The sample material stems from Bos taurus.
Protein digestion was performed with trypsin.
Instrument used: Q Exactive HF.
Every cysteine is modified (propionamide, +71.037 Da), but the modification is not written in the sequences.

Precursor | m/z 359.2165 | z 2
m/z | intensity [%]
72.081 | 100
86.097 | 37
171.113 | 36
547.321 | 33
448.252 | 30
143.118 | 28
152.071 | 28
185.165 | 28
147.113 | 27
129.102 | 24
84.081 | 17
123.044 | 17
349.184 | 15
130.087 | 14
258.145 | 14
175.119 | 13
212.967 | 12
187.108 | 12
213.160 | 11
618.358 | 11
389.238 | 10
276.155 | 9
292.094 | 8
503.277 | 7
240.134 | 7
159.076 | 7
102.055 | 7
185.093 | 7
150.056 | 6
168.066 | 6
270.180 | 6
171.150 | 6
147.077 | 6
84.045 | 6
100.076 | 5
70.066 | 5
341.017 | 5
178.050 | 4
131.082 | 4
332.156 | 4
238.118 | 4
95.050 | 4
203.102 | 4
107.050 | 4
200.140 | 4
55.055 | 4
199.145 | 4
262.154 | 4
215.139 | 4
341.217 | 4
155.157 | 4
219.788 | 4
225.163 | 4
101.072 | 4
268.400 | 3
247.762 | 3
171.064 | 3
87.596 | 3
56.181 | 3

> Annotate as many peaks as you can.
72.081 is imm. V, 143.118 is a(2), 171.113 is b(2), 175.119 is y(1), 262.154 is y(2), 270.180 is b(3), 332.156 is y(3)-NH3, 349.184 is y(3), 448.252 is y(4), 547.321 is y(5), 618.358 is y(6)

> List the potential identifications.
VAVVSSR
Certainty: 99%
Runners-up: none close

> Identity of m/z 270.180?
What appears at m/z 270.180 is b(3), namely the first 3 residues (VAV), charge 1+.

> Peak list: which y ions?
y1, y2, y3, y4, y5 and y6.

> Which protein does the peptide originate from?
BolA-like protein 1 (BOLA1, Q3T138), residues 70 to 76.